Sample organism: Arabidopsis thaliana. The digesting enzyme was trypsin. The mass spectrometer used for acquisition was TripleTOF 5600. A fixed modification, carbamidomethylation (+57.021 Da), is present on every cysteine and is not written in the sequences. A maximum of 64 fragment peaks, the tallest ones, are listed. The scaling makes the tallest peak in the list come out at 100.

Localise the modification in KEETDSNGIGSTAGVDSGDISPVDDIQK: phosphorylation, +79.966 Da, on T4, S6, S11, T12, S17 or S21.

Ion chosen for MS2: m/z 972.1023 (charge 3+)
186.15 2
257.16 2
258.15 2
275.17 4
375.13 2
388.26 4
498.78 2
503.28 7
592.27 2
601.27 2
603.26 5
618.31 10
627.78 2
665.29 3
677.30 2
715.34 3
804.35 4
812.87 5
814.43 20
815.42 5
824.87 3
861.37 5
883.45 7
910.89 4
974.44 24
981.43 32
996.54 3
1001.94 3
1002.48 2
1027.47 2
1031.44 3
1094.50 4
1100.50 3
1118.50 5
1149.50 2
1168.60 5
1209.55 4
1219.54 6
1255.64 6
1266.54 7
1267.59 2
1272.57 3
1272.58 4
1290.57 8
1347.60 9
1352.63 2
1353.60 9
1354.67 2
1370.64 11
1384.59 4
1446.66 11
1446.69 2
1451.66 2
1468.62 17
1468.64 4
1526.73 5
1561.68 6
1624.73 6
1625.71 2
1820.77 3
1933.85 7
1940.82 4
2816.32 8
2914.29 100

The modification is on S21: KEETDSNGIGSTAGVDSGDIS[Phospho]PVDDIQK. y8 at 981.43, y11 at 1266.54 and b20 at 1933.85: consistent with S21, not with S17. The site that agrees with y8 at 981.43, b15 at 1446.66 and y13 at 1468.62 is S21 and not T12. A fit to y8 at 981.43, b15 at 1446.66 and y13 at 1468.62 is obtained with S21 and not with S11.

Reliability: near certain, 99%
Identified fragments:
b2	258.15
y2	275.17
y3	388.26
y9-98^2	498.78
y4	503.28
y5-17	601.27
b5	603.26
y5	618.31
b14-18^2	665.29
y12^2	677.30
b7	804.35
y15^2	812.87
y7	814.43
b17^2	824.87
b8	861.37
y8-98	883.45
b19^2	910.89
b9	974.44
y8	981.43
y9-98	996.54
b21-98^2	1001.94
y20^2	1027.47
y9	1094.50
b11-18	1100.50
b11	1118.50
y11-98	1168.60
y10	1209.55
b12	1219.54
y12-98	1255.64
y11	1266.54
b13-18	1272.57
b13	1290.57
b14	1347.60
y12	1353.60
y13-98	1370.64
b27^2	1384.59
b15	1446.66
y13	1468.62
y15-98	1526.73
b16	1561.68
y15	1624.73
b19	1820.77
b20	1933.85
y19	1940.82
prec	2914.29